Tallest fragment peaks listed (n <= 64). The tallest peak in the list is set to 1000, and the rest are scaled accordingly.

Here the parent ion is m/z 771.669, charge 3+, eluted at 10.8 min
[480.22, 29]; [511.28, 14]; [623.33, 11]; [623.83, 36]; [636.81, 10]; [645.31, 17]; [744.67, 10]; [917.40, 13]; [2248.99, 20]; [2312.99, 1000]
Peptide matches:
- DNHLM[+15.9949]TDGNTEHLQEC[+57.0215]INR: 60%
Observed mass: 2311.985 Da
Peak annotations: [(480.22, "b4"), (917.40, "y15(2+)"), (2312.99, "parent")]

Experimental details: Derived from Akkermansia muciniphila ATCC BAA-835. Sample details: strain: ATCC BAA-835; treatment: monoculture; medium: BHI base medium; material: cell pellet; time: 24 h. Proteins were proteolysed with trypsin. Instrument | timsTOF Pro.